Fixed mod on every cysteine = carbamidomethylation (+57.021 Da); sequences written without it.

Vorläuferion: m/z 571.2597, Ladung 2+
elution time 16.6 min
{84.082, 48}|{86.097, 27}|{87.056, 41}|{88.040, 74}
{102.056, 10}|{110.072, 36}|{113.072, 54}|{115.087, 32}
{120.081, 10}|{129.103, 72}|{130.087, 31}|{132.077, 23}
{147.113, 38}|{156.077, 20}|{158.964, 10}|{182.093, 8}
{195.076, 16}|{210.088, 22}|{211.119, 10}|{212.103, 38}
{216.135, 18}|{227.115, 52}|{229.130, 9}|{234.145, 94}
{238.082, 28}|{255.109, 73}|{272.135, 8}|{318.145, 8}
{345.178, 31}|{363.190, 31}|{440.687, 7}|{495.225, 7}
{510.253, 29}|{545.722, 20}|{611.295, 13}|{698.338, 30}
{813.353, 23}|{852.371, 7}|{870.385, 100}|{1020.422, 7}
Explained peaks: 870.385 = y8, 234.145 = y2, 88.040 = immonium D, 255.109 = b2-17, 129.103 = y1-18, 84.082 = immonium K-17, 87.056 = a1, 147.113 = y1, 345.178 = y3-18, 363.190 = y3, 130.087 = y1-17, 698.338 = y6, 510.253 = y4, 813.353 = y7, 216.135 = y2-18, 611.295 = y5, 120.081 = immonium F, 102.056 = immonium E, 272.135 = b2, 852.371 = y8-18
Ranked matches:
1) NR[+0.9840]GDSTFESK (prob. 0.65)
2) N[+0.9840]RGDSTFESK (prob. 0.35)
These differ only in where the modification sits.
Taxon: Homo sapiens | Measured neutral mass: 1140.505 Da

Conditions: organism=Homo sapiens. Sample conditions: material: lung tissue; clinical group: adjacent non-tumor lung; method: label-free LC-MS/MS, Q Exactive, basic reversed-phase fractionation; fraction: bRPLC fraction 06. Fragmentation method: HCD.